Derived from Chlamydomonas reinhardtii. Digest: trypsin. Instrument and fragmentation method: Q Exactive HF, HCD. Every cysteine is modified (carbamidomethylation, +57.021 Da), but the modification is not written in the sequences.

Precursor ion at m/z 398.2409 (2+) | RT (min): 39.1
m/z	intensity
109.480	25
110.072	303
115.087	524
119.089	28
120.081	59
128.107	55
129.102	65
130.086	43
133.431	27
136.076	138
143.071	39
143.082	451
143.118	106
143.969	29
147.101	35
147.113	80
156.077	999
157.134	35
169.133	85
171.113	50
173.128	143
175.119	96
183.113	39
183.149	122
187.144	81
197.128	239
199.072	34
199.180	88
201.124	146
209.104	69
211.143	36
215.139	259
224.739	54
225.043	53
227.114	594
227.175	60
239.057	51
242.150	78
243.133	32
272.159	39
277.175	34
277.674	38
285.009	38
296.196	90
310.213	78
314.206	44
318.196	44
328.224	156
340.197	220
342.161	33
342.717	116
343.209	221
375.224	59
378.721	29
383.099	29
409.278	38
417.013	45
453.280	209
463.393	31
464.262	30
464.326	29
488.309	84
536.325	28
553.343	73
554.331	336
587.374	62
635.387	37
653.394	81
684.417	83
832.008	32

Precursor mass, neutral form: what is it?
Using (m/z − 1.00728) × 2, the mass is 794.467 Da.

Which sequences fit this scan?
AAVTLLAH - 99%

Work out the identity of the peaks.
H immonium 110.072, a(2) 115.087, b(2) 143.082, AV-CO internal 143.118, y(1) 156.077, AV internal 171.113, VT-CO internal 173.128, VT-H2O internal 183.113, TL-CO internal 187.144, TL-H2O internal 197.128, LL-CO internal 199.180, VT internal 201.124, y(2)-H2O 209.104, TL internal 215.139, y(2) 227.114, LL internal 227.175, b(3) 242.150, AVT internal 272.159, VTL-H2O internal 296.196, TLL-H2O internal 310.213, VTL internal 314.206, y(6)-H2O²⁺ 318.196, TLL internal 328.224, y(3) 340.197, y(4) 453.280, y(5)-H2O 536.325, y(5) 554.331, y(6)-H2O 635.387, y(6) 653.394

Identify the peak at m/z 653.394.
m/z 653.394 is y(6): the last 6 residues (VTLLAH), charge 1+.